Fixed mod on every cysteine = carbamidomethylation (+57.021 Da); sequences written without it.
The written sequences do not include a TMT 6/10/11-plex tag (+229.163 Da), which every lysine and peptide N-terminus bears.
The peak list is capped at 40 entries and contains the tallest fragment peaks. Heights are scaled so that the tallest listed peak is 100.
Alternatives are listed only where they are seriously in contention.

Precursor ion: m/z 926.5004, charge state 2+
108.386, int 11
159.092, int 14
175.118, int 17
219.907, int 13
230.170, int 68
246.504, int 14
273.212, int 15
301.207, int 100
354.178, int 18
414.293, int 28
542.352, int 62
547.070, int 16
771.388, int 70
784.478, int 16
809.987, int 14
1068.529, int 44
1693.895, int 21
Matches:
  AIQLEPAEPGQAWGR | 0.90
PTMs: only the fixed ones
Precursor error: +1.1 ppm
Explained intensity: 84%
Bonds covered: 6 of 14
Organism: Homo sapiens
Measured neutral mass: 1850.986 Da
Fragment assignments: 175.118: y1; 771.388: y7; 1068.529: y10; 301.207: b1; 414.293: b2; 542.352: b3; 784.478: b5; 273.212: a1; 354.178: int PGQA; 159.092: imm W; 230.170: tag ion

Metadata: Taxonomy: Homo sapiens. Kinobeads competition pull-down with PARP inhibitors (olaparib, talazoparib, niraparib) in a lysate mix of human cell lines and placenta, in a 9-point dose-response with TMT quantification. The aim is to find kinase off-targets of each inhibitor. Proteins were digested with trypsin.